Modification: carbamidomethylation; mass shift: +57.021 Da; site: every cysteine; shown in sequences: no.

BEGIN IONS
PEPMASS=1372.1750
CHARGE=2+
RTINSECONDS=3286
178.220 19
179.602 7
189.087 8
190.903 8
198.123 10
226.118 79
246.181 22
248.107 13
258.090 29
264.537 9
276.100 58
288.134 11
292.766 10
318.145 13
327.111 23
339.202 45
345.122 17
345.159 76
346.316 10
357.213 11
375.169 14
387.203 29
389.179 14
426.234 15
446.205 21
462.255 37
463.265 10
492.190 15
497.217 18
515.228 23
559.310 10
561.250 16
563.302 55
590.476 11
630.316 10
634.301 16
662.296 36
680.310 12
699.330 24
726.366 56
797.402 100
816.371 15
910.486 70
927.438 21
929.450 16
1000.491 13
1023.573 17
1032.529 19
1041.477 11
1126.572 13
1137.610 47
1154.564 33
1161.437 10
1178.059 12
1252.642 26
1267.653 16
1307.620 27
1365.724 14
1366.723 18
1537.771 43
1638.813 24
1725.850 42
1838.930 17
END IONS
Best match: (carb)-AVMTSFPQLSTGDIDNIIAYTSEVK
ID confidence: more likely than not, 70%
Lower-ranked matches: none found
Peak annotations: 189.087 TS internal; 198.123 PQ-CO internal; 226.118 PQ internal; 246.181 y(2); 339.202 PQL internal; 345.159 b(3); 357.213 y(3)-H2O; 426.234 PQLS internal; 446.205 b(4); 462.255 y(4); 515.228 b(5)-H2O; 563.302 y(5); 662.296 b(6)-H2O; 680.310 b(6); 726.366 y(6); 797.402 y(7); 910.486 y(8); 1000.491 b(9)-H2O; 1023.573 y(9); 1032.529 y(19)^2; 1137.610 y(10); 1252.642 y(11); 1365.724 y(12); 1366.723 y(12) M+1; 1537.771 y(14); 1638.813 y(15); 1725.850 y(16); 1838.930 y(17)

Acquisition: The sample originates from Flavobacterium johnsoniae UW101. The sample: strain: UW101; extract: SDS-PAGE gel bands, trypsin digest. Cleaved with trypsin. The instrument was Orbitrap Fusion Lumos.